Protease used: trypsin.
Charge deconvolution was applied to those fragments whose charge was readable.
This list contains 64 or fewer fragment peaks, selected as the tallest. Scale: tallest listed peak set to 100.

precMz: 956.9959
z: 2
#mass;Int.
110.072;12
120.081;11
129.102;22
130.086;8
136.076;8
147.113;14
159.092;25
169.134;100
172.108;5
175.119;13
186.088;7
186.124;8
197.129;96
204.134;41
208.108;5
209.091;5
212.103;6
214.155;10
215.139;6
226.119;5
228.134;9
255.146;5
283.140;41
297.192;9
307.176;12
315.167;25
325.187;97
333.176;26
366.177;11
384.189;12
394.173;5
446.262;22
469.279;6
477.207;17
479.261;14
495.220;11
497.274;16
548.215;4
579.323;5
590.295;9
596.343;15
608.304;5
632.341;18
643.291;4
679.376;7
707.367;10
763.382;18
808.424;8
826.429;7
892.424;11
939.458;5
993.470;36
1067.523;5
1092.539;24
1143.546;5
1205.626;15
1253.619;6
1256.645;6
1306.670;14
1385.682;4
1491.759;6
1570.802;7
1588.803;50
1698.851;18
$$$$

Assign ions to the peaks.
147.11 is y1; 204.13 is y2; 333.18 is y3; 446.26 is y4; 632.34 is y5; 763.38 is y6; 892.42 is y7; 993.47 is y8; 1092.54 is y9; 1205.63 is y10; 1306.67 is y11; 1491.76 is y13; 1588.80 is y14; 197.13 is b2; 325.19 is b3; 479.26 is b5; 129.10 is y1-18; 130.09 is y1-17; 186.12 is y2-18; 315.17 is y3-18; 1570.80 is y14-18; 1698.85 is y15-18; 307.18 is b3-18; 590.30 is b6-17; 169.13 is a2; 297.19 is a3; 186.09 is internal-GQ; 215.14 is internal-TL; 226.12 is internal-QP; 228.13 is internal-VQ; 283.14 is internal-QPG; 384.19 is internal-PGQT; 497.27 is internal-PGQTL; 548.22 is internal-TEMW; 596.34 is internal-PGQTLV; 159.09 is imm. W

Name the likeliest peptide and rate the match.
PVQPGQTLVTEMWLEGK
Match probability: 99%
Other possibilities: none